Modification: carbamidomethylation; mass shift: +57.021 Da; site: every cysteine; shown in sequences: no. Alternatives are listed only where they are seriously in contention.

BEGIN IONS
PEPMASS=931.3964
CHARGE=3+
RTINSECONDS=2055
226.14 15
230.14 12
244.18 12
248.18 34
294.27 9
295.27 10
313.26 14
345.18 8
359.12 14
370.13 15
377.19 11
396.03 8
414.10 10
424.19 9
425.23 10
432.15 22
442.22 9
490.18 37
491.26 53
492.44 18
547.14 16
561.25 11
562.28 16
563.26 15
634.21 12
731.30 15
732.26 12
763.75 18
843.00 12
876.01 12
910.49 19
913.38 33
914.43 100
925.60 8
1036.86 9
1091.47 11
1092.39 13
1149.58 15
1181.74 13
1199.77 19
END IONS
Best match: SDKTDSSTAMQDM[Oxidation]REEAMQAADETK
Confidence in the match: speculative
Also possible: SDKTDSSTAMQDMREEAM[Oxidation]QAADETK, speculative; SDKTDSSTAM[Oxidation]QDMREEAMQAADETK, speculative
Protein match: Uncharacterized protein YtxH (ytxH, P40780)
Neutral mass: 2791.167 Da
Peak assignments for the first candidate: 248.18 y2, 432.15 b4, 763.75 y13++, 547.14 b5, 563.26 y5, 359.12 y3-H2O, 230.14 y2-H2O, 634.21 y6 or b6, 876.01 y15-H2O++, 377.19 y3, 414.10 b4-H2O, 1036.86 y18++, 925.60 p-H2O+++

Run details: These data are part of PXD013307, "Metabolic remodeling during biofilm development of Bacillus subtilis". Derived from Bacillus subtilis subsp. subtilis NCIB 3610 = ATCC 6051 = DSM 10. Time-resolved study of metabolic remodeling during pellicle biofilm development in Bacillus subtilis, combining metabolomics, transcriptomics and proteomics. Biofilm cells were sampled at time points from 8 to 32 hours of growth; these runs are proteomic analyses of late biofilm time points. The peptides result from digestion with trypsin. Which fragmentation method? HCD. Expect fragment mass errors of up to 0.5 m/z.